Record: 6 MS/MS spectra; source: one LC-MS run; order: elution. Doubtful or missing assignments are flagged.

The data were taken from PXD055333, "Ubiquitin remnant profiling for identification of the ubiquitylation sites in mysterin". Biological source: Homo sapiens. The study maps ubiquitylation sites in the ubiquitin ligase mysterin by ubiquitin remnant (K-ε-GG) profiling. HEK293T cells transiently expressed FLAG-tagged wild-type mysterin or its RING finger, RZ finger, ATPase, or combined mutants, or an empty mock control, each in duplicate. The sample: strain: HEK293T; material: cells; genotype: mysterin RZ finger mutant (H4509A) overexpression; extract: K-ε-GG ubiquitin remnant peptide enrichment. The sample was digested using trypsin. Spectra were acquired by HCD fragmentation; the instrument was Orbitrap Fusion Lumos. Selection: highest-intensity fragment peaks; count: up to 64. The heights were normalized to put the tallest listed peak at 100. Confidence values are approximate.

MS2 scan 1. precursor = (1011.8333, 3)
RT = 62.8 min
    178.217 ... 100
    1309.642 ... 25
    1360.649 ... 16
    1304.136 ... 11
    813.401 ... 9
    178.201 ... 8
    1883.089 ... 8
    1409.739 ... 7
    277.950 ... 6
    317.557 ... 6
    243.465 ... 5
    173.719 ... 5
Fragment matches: 813.401 b14++, 1309.642 y11+, 1360.649 y24++
Best hit: AK[GG]DTSSEEVNLSHIVPC[Carbamidomethyl]EPVPEEKPK
Chance of being right: 60%
Not ruled out: something unlisted [40%]

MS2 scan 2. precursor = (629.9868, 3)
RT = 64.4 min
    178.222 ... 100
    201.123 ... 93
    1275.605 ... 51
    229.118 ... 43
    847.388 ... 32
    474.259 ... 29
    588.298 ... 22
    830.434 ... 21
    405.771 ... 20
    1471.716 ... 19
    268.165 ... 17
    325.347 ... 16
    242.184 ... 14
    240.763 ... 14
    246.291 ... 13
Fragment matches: 201.123 a2+, 229.118 b2+, 474.259 y4+, 588.298 y5+, 830.434 y14++, 847.388 y7+, 1275.605 y10+
Best hit: DIATIVADK[GG]C[Carbamidomethyl]VNPETK
Chance of being right: 90%

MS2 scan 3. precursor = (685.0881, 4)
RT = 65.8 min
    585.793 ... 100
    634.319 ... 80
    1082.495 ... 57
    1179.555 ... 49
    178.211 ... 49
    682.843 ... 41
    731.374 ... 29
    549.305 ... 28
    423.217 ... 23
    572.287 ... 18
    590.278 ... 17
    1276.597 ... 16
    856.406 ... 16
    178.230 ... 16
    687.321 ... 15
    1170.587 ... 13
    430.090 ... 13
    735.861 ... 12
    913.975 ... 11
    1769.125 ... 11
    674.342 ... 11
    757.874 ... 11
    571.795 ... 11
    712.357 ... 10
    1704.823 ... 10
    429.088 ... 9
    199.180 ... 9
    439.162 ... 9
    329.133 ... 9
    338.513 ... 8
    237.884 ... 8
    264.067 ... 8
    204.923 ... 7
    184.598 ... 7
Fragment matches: 423.217 b10+++, 549.305 y5+, 585.793 b9++, 590.278 y10++, 634.319 b10++, 674.342 b11-NH3++, 682.843 b11++, 731.374 b12++, 735.861 y13++, 856.406 y7+, 1082.495 y9+, 1170.587 b9+, 1179.555 y10+, 1276.597 y11+
Best hit: K[GG]QENKDEALPPPPPPEFC[Carbamidomethyl]PAFSK
Chance of being right: 75%
Not ruled out: KQENK[GG]DEALPPPPPPEFC[Carbamidomethyl]PAFSK [10%]

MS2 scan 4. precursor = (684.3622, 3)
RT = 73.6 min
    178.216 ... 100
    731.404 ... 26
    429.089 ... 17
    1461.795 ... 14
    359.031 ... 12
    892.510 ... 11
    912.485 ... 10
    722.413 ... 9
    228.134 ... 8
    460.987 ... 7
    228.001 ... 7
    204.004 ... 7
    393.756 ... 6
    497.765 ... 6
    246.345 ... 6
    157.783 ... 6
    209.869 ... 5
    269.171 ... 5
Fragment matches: 228.134 b2+, 722.413 y6+, 731.404 y12++, 892.510 y8+, 912.485 y16++, 1461.795 y12+
Best hit: VQAGAYPTEK[GG]GLSFLEVK
Chance of being right: 60%
Not ruled out: something unlisted [40%]

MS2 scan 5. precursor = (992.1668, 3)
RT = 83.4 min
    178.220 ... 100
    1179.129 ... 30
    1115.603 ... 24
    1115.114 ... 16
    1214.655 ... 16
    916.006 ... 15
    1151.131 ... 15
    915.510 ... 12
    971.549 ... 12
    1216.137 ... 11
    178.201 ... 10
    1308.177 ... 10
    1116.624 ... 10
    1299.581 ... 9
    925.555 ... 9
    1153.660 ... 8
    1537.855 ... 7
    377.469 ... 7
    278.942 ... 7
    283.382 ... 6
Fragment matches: 915.510 y15++, 916.006 y15++ isotope, 925.555 y7+, 1115.114 y20++, 1153.660 y9+, 1179.129 y22++, 1214.655 y23++
Best hit: GDSTGEAGAGGGVEPSLEHLLDIQGLPK[GG]R
Chance of being right: 60%
Not ruled out: something unlisted [40%]

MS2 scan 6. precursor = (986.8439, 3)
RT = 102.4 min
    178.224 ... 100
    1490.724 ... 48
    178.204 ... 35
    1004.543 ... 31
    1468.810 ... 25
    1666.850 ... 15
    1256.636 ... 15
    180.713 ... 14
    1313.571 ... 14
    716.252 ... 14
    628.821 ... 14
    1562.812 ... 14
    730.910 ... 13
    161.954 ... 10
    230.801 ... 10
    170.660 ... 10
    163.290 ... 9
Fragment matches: 628.821 b11++, 1004.543 y9+, 1256.636 b11+, 1468.810 b13+, 1490.724 y13+
Best hit: AK[GG]TDSINILADVLPEEMPTTVLQSMK
Chance of being right: 60%
Not ruled out: something unlisted [40%]